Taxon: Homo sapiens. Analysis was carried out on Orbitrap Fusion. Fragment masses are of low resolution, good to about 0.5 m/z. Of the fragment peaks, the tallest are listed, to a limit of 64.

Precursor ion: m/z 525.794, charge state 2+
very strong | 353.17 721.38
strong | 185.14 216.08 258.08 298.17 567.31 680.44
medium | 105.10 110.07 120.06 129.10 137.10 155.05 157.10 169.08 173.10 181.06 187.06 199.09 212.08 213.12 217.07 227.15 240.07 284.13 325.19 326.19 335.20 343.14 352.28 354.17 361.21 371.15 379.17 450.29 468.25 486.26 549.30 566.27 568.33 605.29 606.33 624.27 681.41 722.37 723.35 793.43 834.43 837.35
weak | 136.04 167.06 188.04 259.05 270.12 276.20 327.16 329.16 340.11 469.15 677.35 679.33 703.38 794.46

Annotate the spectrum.
185.14,y1
353.17,y3
468.25,y4
567.31,y5
284.13,y5(2+)
680.44,y6
793.43,y7
187.06,b2
258.08,b3
371.15,b4
167.06,y1-18
335.20,y3-18
450.29,y4-18
549.30,y5-18
169.08,b2-18
240.07,b3-18
343.14,a4
354.17,y3 iso1
469.15,y4 iso1
568.33,y5 iso1
681.41,y6 iso1
794.46,y7 iso1

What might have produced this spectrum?
EGAIIVDPAR[+10.0083]
ID confidence: 99%
Runners-up: none

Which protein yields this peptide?
Protein unc-45 homolog A (UNC45A, Q9H3U1), residues 280 to 289.

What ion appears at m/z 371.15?
Ion: b4. m/z: 371.15. Corresponds to the first 4 residues (EGAI), charge 1+.

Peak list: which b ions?
b2, b3 and b4.